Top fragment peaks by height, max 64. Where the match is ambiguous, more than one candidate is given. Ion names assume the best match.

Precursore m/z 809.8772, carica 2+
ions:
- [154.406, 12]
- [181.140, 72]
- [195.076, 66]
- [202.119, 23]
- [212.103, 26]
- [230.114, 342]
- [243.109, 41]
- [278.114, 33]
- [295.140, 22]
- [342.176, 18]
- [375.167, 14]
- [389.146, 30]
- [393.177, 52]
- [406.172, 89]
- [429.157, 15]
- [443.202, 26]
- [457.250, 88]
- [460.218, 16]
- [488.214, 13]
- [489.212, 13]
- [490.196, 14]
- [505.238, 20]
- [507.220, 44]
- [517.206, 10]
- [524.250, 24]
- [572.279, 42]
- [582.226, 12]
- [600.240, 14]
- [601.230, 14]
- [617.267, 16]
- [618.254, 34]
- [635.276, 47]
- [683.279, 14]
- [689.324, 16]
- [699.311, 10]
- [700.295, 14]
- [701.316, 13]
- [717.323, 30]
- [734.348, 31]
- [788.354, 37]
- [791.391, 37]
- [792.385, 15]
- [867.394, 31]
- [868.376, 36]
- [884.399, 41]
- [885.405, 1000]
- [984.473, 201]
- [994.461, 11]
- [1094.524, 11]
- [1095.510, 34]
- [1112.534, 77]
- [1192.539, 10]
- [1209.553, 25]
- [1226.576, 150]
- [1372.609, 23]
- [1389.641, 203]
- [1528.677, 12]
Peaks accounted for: 181.140 [y1], 202.119 [a2], 212.103 [b2-H2O], 230.114 [b2], 243.109 [int NQ], 278.114 [int YN], 342.176 [int NQV], 375.167 [b3-H2O], 393.177 [b3], 406.172 [int QYN], 443.202 [y7^2+], 457.250 [y3], 489.212 [b4-H2O], 490.196 [b4-NH3], 505.238 [int YNQV], 507.220 [b4], 572.279 [y4], 617.267 [b5-H2O], 618.254 [b5-NH3], 635.276 [b5], 701.316 [y5], 717.323 [b6-NH3], 734.348 [b6], 788.354 [y6], 867.394 [y7-H2O], 868.376 [y7-NH3], 885.405 [y7], 984.473 [y8], 1094.524 [y9-H2O], 1095.510 [y9-NH3], 1112.534 [y9], 1209.553 [y10-NH3], 1226.576 [y10], 1372.609 [y11-NH3], 1389.641 [y11]
Putative peptide: TQYNQVPSEDFER(+6.02), 99%
Molecular formula: C63[13C]6H101N19O26 | Calculated monoisotopic mass: 1617.7366 Da | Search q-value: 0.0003 | From protein: Coxsackievirus and adenovirus receptor (CXADR, P78310) | Measured neutral mass: 1617.740 Da | Stretches of unproven order: T1-Q2, F11-E12

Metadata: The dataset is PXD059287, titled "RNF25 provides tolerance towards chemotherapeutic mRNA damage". The biological material was derived from Homo sapiens. The peptides come from proteins digested with trypsin. MS/MS on Q Exactive Plus, fragmentation by HCD.